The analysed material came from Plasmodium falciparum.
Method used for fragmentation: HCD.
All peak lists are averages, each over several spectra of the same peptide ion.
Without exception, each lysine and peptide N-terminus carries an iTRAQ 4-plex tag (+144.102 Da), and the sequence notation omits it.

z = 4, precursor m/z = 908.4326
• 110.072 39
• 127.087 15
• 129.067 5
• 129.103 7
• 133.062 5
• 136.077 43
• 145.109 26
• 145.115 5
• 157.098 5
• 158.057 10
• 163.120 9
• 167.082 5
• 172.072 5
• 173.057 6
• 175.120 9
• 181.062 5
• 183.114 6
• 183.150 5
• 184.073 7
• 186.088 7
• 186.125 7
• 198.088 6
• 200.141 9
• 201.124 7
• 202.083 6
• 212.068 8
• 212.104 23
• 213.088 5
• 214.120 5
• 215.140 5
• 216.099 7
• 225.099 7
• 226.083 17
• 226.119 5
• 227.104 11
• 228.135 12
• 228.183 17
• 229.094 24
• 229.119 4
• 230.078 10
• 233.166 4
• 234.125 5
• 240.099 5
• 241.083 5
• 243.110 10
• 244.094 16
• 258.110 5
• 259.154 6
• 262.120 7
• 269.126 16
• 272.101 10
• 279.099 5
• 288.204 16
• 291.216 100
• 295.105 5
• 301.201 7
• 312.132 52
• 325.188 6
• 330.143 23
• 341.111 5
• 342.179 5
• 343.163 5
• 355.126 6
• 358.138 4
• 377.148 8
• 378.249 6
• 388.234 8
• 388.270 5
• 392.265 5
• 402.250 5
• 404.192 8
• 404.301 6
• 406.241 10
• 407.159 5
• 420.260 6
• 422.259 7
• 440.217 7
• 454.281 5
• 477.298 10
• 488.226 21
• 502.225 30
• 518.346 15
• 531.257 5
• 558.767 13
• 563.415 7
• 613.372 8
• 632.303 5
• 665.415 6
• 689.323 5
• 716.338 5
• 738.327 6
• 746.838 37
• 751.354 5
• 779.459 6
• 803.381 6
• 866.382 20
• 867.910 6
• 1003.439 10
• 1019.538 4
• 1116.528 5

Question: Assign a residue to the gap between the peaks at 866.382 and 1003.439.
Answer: With a residue mass of 137.059, histidine (H) matches the gap of 137.057.

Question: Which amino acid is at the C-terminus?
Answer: Residue: lysine (K).

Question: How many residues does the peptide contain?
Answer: 27 residues long.

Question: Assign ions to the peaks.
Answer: y1 +K at 291.22, y3 +IN at 518.35, y4 +F at 665.42, y5 +N at 779.46, b1 +N at 259.15, b5 at 751.35, b6 +D at 866.38, b7 +H at 1003.44, b7++ at 502.23, b8 +I at 1116.53, b8++ at 558.77, b9++ +F at 632.30, b10++ +N at 689.32, b11++ +D at 746.84, b12++ +I at 803.38, y2-NH3 at 388.23, y7-NH3 at 1019.54, b11-NH3++ at 738.33, int QNV at 342.18, int NDI at 343.16, int DQN at 358.14, int FND at 377.15, int QYD at 407.16, immonium H at 110.07, immonium Y at 136.08, cleaved tag at 145.11

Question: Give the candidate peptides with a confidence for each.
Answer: NNTYNDHIFNDIQYDQNQNVQENFINK, near certain, 99%

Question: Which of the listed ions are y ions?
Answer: y1, y3, y4 and y5.

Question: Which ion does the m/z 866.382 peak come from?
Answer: The signal at m/z 866.382 is annotated b6: the first 6 residues (NNTYND), charge 1+.